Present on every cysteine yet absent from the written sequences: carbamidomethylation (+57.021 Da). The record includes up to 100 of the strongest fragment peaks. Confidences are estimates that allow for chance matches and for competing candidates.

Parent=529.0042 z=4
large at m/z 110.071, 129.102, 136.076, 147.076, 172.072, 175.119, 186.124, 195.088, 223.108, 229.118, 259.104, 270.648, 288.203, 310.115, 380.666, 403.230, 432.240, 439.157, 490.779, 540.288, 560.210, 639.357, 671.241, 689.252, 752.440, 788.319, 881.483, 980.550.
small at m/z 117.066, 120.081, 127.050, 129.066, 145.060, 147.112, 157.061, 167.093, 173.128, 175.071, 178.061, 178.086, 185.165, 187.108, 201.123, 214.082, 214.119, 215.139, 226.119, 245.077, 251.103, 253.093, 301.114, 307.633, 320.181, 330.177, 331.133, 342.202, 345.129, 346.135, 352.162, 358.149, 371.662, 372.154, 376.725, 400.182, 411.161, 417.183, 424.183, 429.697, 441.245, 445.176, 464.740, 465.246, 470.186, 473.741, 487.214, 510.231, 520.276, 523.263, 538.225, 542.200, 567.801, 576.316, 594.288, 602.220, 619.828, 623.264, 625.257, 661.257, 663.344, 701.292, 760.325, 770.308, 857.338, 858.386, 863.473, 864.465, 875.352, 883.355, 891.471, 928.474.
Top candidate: SYGHDEVSSGNVEIVHDIR
Match probability: 99%
Formula: C89H137N27O33
Share of listed intensity explained: 78%
Bond coverage: 14 of 18
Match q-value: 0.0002
Stretches of unproven order: S1-Y2, G3-D5, G10-N11
Fragment annotation: 110.071 -> imm H; 117.066 -> int SG-CO; 127.050 -> int SG-H2O; 136.076 -> imm Y; 145.060 -> int SG; 147.076 -> int SS-CO; 157.061 -> int SS-H2O; 167.093 -> int GH-CO; 172.072 -> int GN; 175.071 -> int SS; 175.119 -> y1+; 186.124 -> int NV-CO; 187.108 -> int VS; 195.088 -> int GH; 201.123 -> int EV-CO; 214.119 -> int NV; 223.108 -> a2+; 229.118 -> int EV; 245.077 -> int DE; 251.103 -> b2+; 253.093 -> int HD; 259.104 -> int SGN; 270.648 -> y4++; 288.203 -> y2+; 310.115 -> int GHD; 320.181 -> y5++; 342.202 -> int VEI; 345.129 -> b6++; 346.135 -> int SSGN; 352.162 -> int VHD; 358.149 -> int YGH; 376.725 -> y6++; 400.182 -> int GNVE; 403.230 -> y3+; 432.240 -> y7-H2O++; 439.157 -> int GHDE; 441.245 -> y7++; 465.246 -> int IVHD; 490.779 -> y8++; 523.263 -> y4-NH3+; 540.288 -> y4+; 542.200 -> b5-H2O+; 560.210 -> b5+; 567.801 -> y10-NH3++; 576.316 -> y10++; 619.828 -> y11++; 639.357 -> y5+; 661.257 -> a6+; 663.344 -> y12++; 671.241 -> b6-H2O+; 689.252 -> b6+; 752.440 -> y6+; 760.325 -> a7+; 770.308 -> b7-H2O+; 788.319 -> b7+; 857.338 -> b8-H2O+; 863.473 -> y7-H2O+; 875.352 -> b8+; 881.483 -> y7+; 980.550 -> y8+

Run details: Proteolysis was carried out with trypsin. For these measurements the instrument was Orbitrap Exploris 480 and fragmentation was done by HCD.